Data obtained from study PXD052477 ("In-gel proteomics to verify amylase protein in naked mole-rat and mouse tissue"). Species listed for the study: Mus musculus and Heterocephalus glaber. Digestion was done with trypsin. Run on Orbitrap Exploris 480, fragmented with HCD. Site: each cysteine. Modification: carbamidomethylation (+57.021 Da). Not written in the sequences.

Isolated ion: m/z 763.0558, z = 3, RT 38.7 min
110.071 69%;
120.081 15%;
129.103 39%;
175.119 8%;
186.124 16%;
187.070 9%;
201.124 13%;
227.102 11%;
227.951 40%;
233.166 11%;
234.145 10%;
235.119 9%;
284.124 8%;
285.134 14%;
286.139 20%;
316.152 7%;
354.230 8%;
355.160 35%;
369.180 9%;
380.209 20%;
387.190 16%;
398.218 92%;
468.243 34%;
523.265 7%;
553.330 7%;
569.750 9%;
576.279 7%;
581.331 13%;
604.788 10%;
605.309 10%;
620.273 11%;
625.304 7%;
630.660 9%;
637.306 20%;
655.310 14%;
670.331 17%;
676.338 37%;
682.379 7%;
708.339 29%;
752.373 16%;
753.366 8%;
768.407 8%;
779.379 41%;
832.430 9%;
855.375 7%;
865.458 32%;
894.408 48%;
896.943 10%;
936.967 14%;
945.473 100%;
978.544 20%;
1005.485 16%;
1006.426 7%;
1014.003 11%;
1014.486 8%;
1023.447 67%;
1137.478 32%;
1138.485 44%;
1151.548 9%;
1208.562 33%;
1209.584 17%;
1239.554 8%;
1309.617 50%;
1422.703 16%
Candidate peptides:
  LFHPEQLITGKEDAANNYAR | secure, 99%
PTMs: none
Theoretical neutral mass: 2286.1393 Da
Precursor error: +2.7 ppm
Share of listed intensity explained: 74%
Backbone bonds with an ion: 16 of 19
Measured neutral mass: 2286.146 Da
Specificity: one end was not made by the enzyme
Order not shown by the fragments: L1-F2, N17-A19
Explained peaks: 110.071: H immonium; 120.081: F immonium; 175.119: y1; 186.124: internal-GK; 187.070: internal-DA; 227.102: internal-PE; 233.166: a2; 235.119: internal-HP; 285.134: internal-FH; 355.160: internal-PEQ; 380.209: b3-H2O; 398.218: b3; 468.243: internal-PEQL; 523.265: y4; 576.279: y10(2+); 581.331: internal-PEQLI; 604.788: y11(2+); 620.273: y5-NH3; 637.306: y5; 655.310: y12(2+); 676.338: y18(3+); 682.379: internal-PEQLIT; 708.339: y6; 752.373: b6; 768.407: y14(2+); 779.379: y7; 832.430: y15(2+); 865.458: b7; 894.408: y8; 896.943: y16(2+); 936.967: y17-NH3(2+); 945.473: y17(2+); 978.544: b8; 1005.485: y18-NH3(2+); 1006.426: y9-NH3; 1014.003: y18(2+); 1023.447: y9; 1151.548: y10; 1208.562: y11; 1309.617: y12; 1422.703: y13